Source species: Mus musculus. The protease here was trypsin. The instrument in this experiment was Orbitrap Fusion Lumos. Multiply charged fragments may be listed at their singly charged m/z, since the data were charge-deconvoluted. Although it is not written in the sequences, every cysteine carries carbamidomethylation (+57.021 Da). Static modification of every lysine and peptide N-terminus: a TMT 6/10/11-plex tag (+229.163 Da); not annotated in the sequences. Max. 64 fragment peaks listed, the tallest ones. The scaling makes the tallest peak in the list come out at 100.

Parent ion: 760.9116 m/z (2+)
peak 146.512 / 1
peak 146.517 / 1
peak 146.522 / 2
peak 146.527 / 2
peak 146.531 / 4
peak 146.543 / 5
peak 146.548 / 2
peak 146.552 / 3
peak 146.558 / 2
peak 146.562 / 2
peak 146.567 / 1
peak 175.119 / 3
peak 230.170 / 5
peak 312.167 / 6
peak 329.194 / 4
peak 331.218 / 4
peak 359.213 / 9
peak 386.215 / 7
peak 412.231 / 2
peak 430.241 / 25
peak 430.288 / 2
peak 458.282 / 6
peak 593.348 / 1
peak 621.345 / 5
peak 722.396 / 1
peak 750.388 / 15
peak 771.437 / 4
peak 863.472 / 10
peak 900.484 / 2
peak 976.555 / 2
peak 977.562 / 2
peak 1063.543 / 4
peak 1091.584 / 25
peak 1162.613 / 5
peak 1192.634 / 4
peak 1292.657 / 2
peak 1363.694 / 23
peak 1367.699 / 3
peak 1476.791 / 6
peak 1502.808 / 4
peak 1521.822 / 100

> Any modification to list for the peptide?
No reportable modification.

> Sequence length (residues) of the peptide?
11 residues.

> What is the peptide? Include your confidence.
EVYELLDTPGR
Assignment confidence: 0.99
Alternatives: none found

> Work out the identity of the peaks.
y1 at 175.119, cleaved tag at 230.170, y3-NH3 at 312.167, y3 at 329.194, a1 at 331.218, b1 at 359.213, y4-H2O at 412.231, y4 at 430.241, a2 at 430.288, b2 at 458.282, a3 at 593.348, b3 at 621.345, a4 at 722.396, b4 at 750.388, y7 at 771.437, b5 at 863.472, y8 at 900.484, b6 at 976.555, b6 13C at 977.562, y9 at 1063.543, b7 at 1091.584, y10 at 1162.613, b8 at 1192.634

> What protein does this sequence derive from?
Bifunctional phosphoribosylaminoimidazole carboxylase/phosphoribosylaminoimidazole succinocarboxamide synthetase (Paics, Q9DCL9), residues 20 to 30.

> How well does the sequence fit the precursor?
The expected m/z is 760.9115, making the error +0.1 ppm.

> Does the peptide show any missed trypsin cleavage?
No, none.